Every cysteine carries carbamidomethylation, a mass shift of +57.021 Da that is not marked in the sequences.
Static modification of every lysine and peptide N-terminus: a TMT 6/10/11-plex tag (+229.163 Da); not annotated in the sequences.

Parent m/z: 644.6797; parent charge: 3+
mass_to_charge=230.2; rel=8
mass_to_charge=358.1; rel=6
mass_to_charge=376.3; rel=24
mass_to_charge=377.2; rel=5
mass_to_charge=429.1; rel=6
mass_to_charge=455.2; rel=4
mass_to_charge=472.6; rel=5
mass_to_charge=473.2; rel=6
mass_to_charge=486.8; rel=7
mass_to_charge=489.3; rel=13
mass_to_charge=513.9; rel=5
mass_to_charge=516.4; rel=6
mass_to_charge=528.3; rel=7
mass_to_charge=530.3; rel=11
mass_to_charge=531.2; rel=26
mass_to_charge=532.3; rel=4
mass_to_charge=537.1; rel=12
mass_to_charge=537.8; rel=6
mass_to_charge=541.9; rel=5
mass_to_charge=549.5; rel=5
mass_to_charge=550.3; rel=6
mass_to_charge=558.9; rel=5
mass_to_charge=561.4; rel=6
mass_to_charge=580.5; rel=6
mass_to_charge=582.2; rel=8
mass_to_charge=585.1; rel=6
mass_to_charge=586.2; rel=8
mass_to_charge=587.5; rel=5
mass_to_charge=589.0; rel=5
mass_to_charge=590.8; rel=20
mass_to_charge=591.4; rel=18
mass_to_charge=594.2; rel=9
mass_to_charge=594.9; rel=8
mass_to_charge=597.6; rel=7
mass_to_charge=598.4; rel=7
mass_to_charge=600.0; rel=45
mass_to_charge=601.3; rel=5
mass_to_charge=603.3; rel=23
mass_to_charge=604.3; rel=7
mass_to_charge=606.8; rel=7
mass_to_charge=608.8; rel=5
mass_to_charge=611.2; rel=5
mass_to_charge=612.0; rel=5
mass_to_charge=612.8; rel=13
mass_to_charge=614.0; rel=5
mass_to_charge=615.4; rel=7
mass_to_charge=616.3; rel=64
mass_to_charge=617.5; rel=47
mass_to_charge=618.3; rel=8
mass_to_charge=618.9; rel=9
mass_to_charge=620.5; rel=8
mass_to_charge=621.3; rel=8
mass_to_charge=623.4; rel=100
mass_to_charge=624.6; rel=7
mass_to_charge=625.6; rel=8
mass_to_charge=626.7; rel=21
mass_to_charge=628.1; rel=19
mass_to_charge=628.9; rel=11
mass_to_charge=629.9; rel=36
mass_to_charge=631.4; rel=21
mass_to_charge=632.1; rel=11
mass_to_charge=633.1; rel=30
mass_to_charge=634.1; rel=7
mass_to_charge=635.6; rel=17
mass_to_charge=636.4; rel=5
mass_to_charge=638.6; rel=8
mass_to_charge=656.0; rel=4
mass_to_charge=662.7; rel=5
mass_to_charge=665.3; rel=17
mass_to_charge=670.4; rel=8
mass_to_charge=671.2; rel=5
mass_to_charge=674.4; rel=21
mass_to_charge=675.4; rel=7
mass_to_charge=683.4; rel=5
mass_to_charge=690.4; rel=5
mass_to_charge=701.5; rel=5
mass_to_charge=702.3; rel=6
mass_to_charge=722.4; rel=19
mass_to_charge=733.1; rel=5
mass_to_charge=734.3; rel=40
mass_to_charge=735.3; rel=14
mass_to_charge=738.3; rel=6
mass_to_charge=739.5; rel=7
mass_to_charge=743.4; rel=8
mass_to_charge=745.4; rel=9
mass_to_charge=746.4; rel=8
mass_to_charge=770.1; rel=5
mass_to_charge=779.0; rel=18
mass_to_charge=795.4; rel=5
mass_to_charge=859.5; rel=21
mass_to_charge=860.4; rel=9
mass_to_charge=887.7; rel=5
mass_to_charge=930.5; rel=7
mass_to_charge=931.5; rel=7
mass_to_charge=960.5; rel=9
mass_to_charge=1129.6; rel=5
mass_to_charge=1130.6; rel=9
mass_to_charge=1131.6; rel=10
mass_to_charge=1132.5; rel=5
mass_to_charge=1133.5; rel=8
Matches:
- EM[Oxidation]IDTHTNAANIK [firm, 99%]
PTMs: oxidation on M2
Calculated monoisotopic mass: 1931.0188 Da
Precursor error: -0.8 ppm
Matched intensity: 33%
Backbone bonds with an ion: 9 of 12
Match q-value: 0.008
Source protein: Zinc finger protein 62 (Zfp62, Q8C827)
Order taken from the database: E1-D4
Peak identities:
mz,ion
376.3,y1
377.2,y1 isotope
486.8,b6 2+
489.3,y2
537.1,b7 2+
549.5,y8 2+
590.8,y9-H2O 2+
594.2,b8 2+
600.0,y9 2+
601.3,b3-H2O
603.3,y3
604.3,y3 isotope
629.9,b9 2+
665.3,b10 2+
674.4,y4
675.4,y4 isotope
722.4,b11 2+
734.3,b4
735.3,b4 isotope
745.4,y5
779.0,b12 2+
859.5,y6
860.4,y6 isotope
960.5,y7

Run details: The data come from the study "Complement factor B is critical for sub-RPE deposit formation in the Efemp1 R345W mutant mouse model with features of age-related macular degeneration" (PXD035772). The sample was sourced from Mus musculus. Proteins were digested with trypsin. Which instrument and fragmentation? Orbitrap Fusion Lumos and CID. Expect fragment mass errors of up to 0.5 m/z.